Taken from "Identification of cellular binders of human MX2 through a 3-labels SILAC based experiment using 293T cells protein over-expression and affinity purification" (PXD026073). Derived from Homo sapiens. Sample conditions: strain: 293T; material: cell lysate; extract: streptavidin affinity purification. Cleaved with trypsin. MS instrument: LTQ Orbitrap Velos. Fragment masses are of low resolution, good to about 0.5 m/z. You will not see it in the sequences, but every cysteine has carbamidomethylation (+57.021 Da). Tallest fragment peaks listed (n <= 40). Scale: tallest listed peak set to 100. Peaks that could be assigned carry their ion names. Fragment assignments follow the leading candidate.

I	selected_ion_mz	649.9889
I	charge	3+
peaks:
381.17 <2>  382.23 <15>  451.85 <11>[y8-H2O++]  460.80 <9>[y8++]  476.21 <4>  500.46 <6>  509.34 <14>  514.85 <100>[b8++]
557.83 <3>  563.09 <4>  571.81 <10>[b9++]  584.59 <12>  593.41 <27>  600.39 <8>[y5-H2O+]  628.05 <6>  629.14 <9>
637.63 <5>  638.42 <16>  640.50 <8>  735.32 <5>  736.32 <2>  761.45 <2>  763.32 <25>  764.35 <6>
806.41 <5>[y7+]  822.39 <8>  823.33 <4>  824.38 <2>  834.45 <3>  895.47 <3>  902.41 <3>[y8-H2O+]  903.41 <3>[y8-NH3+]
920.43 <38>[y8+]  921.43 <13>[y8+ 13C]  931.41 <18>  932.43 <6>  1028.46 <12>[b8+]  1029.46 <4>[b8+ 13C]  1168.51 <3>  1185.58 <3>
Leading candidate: RRLAWDTENTSEDVQK
P(correct): 0.60